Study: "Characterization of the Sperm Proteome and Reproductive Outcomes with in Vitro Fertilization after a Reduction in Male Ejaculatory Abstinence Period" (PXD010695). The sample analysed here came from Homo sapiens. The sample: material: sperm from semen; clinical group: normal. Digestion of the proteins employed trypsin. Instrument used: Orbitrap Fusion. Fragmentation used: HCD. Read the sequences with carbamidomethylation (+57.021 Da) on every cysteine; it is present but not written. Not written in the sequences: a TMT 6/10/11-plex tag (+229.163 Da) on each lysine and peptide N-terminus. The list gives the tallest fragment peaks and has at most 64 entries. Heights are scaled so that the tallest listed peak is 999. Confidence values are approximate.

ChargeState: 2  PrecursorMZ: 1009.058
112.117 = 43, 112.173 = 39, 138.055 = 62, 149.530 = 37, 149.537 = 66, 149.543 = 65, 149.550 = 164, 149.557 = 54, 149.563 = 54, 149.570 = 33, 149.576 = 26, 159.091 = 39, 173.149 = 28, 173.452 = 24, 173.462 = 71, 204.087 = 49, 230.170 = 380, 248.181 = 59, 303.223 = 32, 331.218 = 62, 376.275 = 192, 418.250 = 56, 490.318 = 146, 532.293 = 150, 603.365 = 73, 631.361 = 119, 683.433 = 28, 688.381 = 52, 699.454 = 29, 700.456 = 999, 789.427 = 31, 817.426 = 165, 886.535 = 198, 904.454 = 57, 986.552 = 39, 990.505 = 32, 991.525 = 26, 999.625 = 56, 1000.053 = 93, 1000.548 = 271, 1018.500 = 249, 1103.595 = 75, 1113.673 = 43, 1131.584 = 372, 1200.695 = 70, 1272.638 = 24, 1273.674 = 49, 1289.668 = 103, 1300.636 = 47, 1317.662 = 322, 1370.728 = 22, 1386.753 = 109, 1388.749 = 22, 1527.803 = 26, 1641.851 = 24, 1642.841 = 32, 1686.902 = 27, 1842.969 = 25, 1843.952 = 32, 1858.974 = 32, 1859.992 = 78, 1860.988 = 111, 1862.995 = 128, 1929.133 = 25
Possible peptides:
1. TSNVGESNLWPLNK: very high, 99%
PTMs: only the fixed ones
Share of listed intensity explained: 75%
Species: Homo sapiens
Peak identities: 376.28 -> y1; 490.32 -> y2; 700.46 -> y4; 886.54 -> y5; 999.63 -> y6; 1200.70 -> y8; 1386.75 -> y10; 1686.90 -> y13; 331.22 -> b1; 418.25 -> b2; 532.29 -> b3; 631.36 -> b4; 688.38 -> b5; 817.43 -> b6; 904.45 -> b7; 1018.50 -> b8; 1131.58 -> b9; 1317.66 -> b10; 1527.80 -> b12; 1641.85 -> b13; 683.43 -> y4-NH3; 1300.64 -> b10-NH3; 303.22 -> a1; 603.37 -> a4; 789.43 -> a6; 990.51 -> a8; 1103.60 -> a9; 1289.67 -> a10; 1000.05 -> p-H2O^2; 1000.55 -> p-NH3^2; 159.09 -> Imm-W; 230.17 -> cleaved tag; 1642.84 -> b13 isotope